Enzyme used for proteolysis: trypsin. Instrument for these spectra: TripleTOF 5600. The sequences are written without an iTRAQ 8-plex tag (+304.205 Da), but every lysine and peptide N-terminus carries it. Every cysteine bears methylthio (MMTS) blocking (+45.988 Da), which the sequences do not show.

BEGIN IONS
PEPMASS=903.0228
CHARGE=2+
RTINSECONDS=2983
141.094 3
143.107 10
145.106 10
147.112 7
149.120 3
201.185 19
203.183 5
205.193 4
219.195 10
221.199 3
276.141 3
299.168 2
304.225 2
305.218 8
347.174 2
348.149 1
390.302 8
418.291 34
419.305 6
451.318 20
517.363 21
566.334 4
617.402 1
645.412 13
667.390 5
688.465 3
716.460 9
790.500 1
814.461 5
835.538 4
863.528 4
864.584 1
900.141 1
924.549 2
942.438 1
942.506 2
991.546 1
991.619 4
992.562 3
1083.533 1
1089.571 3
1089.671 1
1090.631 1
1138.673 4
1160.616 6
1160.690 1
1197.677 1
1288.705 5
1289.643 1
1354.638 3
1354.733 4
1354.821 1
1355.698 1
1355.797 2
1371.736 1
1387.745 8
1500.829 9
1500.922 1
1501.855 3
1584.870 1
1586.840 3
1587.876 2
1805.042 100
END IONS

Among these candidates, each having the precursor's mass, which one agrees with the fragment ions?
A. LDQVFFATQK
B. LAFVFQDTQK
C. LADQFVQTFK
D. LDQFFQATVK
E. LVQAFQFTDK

E
Totals of matched b and y ions: 4 for A, 4 for B, 4 for C, 4 for D and 15 for E.

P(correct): 99%
Peaks accounted for: {"y1": 451.318, "y3": 667.390, "y4": 814.461, "y5": 942.506, "y6": 1089.571, "y7": 1160.616, "y8": 1288.705, "y9": 1387.745, "b1": 418.291, "b2": 517.363, "b3": 645.412, "b4": 716.460, "b5": 863.528, "b7": 1138.673, "b9": 1354.733, "a1": 390.302, "a4": 688.465, "parent": 1805.042, "int. VQA": 299.168}